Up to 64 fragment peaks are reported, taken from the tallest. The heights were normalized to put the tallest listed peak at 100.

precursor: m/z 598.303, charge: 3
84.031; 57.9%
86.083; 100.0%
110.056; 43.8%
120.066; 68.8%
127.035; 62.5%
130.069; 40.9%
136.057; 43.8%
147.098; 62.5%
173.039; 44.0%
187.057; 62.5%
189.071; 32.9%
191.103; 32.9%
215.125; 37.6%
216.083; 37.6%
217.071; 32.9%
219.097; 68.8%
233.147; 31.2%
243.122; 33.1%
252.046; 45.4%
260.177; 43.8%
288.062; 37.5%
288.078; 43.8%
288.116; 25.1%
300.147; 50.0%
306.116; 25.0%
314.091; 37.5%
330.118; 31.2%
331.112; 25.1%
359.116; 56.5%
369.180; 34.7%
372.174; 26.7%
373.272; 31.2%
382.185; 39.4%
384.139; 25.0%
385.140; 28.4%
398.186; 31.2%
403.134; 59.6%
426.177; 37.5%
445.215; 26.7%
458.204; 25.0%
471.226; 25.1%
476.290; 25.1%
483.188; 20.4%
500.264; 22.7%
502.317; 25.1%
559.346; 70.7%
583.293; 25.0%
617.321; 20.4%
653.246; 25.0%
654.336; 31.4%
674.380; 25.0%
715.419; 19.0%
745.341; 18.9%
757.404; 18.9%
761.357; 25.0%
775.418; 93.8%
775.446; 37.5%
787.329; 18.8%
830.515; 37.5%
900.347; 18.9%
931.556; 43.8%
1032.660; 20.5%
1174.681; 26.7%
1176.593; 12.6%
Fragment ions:
m/z 502.317: y(4)+
m/z 559.346: y(5)+
m/z 674.380: y(6)+
m/z 775.418: y(7)+
m/z 288.078: b(3)+
m/z 359.116: b(4)+
m/z 761.357: b(8)+
m/z 757.404: y(7)-H2O+
Suggested sequence: GDDAIFAATGVTDGELLK
Estimated confidence: 90%
Chemical formula: C78H125N19O29
Monoisotopic mass: 1791.8891 Da
Share of listed intensity explained: 15%
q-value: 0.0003
Taxon: Bacillus subtilis
Order taken from the database: G1-D3, I5-A8, T9-V11, E15-K18

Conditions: Sample organism: Bacillus subtilis. Peptides were produced with trypsin as the protease. MS used: TripleTOF 5600.